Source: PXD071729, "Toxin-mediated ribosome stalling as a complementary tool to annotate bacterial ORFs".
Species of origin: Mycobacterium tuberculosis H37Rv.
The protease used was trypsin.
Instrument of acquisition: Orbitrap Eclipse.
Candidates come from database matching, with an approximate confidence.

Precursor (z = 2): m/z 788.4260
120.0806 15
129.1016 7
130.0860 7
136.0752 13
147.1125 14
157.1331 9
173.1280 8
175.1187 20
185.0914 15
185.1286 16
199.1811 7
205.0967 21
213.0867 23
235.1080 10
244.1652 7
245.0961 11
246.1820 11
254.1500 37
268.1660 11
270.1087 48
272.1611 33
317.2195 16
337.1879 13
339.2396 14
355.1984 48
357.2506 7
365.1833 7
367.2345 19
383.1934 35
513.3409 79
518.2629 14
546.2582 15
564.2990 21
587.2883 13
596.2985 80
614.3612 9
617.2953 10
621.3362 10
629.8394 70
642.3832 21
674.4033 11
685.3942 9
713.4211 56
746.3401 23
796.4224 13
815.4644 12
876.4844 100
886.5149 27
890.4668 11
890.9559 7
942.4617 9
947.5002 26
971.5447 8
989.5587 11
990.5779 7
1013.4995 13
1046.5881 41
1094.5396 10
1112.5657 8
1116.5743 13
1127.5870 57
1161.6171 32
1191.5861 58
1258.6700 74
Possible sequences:
- FGIPDGLYAEPVAVK: 0.99
Modified residues: none
Backbone bonds with an ion: 12 of 14
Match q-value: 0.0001
From protein: Putative lipoprotein LppW (lppW, P9WK67)
Protein positions: 243-257
Organism: Mycobacterium tuberculosis
Neutral mass: 1574.837 Da
Residues the ladder does not order: F1-G2, P11-V12
Labelled peaks:
876.48,y(8)
513.34,y(5)
1258.67,y(12)
629.84,y(12)^2+
713.42,y(7)
270.11,internal PDG
1046.59,y(10)
383.19,internal GIPD
1161.62,y(11)
213.09,internal PD
642.38,y(6)
205.10,b(2)
367.23,internal PVAV
317.22,y(3)
546.26,internal PDGLY
185.09,internal PD-28
120.08,imm(F)
147.11,y(1)
587.29,b(6)
136.08,imm(Y)
268.17,internal GIP
246.18,y(2)
617.30,internal PDGLYA
235.11,internal YA
129.10,y(1)-18
130.09,y(1)-17